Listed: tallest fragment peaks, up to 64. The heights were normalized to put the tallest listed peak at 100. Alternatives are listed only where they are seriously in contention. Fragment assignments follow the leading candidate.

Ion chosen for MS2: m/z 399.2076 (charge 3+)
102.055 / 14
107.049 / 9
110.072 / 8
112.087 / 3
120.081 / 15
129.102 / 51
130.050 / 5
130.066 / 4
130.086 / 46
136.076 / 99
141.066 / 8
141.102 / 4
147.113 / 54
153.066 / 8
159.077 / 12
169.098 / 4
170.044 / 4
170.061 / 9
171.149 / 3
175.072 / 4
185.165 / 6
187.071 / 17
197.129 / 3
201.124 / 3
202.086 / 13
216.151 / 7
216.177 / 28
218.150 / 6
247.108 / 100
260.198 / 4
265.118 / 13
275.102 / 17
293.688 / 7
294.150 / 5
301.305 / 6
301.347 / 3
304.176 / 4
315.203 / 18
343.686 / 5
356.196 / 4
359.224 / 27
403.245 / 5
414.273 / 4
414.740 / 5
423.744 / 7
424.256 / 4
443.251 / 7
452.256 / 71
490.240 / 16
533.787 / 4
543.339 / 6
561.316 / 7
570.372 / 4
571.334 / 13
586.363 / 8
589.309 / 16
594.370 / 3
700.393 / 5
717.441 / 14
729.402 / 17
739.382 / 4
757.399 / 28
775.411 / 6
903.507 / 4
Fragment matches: 102.055 a1 | 112.087 imm. R-NH3 | 120.081 imm. F | 129.102 y1-H2O | 130.086 y1-NH3 | 136.076 imm. Y | 141.102 PA-CO internal | 147.113 y1 | 159.077 GE-CO internal | 169.098 PA internal | 187.071 GE internal | 197.129 VP internal | 201.124 y2-NH3 | 218.150 y2 | 265.118 a2 | 275.102 b2-H2O | 304.176 FR internal | 315.203 y3 | 356.196 y9+++ | 359.224 y6++ | 403.245 FRV internal | 414.273 y4 | 414.740 y7-H2O++ | 423.744 y7++ | 443.251 y8-H2O++ | 452.256 y8++ | 490.240 GEFR internal | 533.787 y9++ | 570.372 y5 | 717.441 y6 | 903.507 y8
Best hit: EYGEFRVPAK
Match confidence: 99%
Modifications: none; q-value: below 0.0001; Protein match: Kalirin (Kalrn, A2CG49); Residues: 1146-1155

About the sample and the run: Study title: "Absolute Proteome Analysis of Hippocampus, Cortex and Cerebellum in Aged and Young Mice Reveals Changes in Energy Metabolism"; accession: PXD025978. The analysed material came from Mus musculus. The proteins had been digested by trypsin. Spectra from Q Exactive HF, fragmentation method HCD.